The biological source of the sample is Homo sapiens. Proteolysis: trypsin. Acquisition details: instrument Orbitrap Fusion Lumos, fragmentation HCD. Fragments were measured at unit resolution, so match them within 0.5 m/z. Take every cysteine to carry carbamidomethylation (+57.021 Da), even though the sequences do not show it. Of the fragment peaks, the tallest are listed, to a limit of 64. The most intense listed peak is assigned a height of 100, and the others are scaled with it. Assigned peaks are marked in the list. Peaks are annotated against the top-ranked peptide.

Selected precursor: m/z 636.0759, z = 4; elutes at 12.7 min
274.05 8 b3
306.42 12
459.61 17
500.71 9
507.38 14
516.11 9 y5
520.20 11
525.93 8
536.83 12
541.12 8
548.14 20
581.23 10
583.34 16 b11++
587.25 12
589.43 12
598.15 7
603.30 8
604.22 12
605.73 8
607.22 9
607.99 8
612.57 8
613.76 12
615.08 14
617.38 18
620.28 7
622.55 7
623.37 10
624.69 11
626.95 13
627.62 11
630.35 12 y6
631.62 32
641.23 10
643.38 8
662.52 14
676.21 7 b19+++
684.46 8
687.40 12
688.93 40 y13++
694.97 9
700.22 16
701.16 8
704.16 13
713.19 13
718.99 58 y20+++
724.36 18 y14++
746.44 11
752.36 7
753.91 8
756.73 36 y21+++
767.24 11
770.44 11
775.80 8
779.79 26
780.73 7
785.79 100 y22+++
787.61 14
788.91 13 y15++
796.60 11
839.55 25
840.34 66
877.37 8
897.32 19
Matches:
1. GESLGIK[Methyl]HEEAPGHRPTTNPNASK, probability 0.65
2. GESLGIKHE[Methyl]EAPGHRPTTNPNASK, probability 0.10
The doubt is over which residue is modified.
Precursor neutral mass: 2540.274 Da